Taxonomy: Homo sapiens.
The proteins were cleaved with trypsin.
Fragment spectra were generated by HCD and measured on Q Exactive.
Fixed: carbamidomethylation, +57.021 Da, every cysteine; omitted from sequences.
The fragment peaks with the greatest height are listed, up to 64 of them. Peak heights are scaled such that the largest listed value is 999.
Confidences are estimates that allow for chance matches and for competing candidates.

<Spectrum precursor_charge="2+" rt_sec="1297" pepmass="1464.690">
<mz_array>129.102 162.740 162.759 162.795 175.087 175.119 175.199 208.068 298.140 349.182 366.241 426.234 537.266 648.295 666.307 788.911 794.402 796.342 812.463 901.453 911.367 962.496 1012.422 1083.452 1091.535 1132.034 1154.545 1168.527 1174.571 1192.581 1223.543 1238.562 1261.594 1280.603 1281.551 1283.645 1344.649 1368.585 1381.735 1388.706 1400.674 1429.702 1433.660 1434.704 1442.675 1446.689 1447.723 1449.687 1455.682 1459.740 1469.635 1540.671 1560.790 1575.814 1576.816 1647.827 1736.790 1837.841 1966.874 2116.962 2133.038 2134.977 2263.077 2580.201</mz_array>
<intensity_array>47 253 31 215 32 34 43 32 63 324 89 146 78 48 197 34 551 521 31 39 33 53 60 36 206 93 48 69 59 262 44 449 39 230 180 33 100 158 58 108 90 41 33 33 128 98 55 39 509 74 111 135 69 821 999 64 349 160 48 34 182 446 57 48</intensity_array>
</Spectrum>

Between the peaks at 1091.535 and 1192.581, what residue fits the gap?
Taking the difference yields 101.046, in agreement with threonine (T), residue mass 101.048.

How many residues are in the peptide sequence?
It contains 29 residues.

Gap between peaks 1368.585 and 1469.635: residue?
The observed gap, 101.050, agrees with the residue mass of threonine (T), 101.048.

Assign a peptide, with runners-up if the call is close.
1. (pyro)-QEKPAEKPAETPVATSPTATDSTSGDSSR (0.99)

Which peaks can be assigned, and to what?
y1 at 175.119 | int PAE at 298.140 | y3 at 349.182 | int EKPA at 426.234 | b5 at 537.266 | b6-H2O at 648.295 | b6 at 666.307 | b7 at 794.402 | y8 at 796.342 | y9 at 911.367 | b9 at 962.496 | y10 at 1012.422 | y11 at 1083.452 | b10 at 1091.535 | y23²⁺ at 1132.034 | b11-H2O at 1174.571 | b11 at 1192.581 | y26²⁺ at 1280.603 | y13 at 1281.551 | y27²⁺ at 1344.649 | y14 at 1368.585 | b13 at 1388.706 | parent-H2O²⁺ at 1455.682 | b14 at 1459.740 | y15 at 1469.635 | y16 at 1540.671 | b15 at 1560.790 | b16 at 1647.827 | y18 at 1736.790 | y19 at 1837.841 | y20 at 1966.874 | y22-H2O at 2116.962 | b21 at 2133.038 | y22 at 2134.977 | y23 at 2263.077 | b26 at 2580.201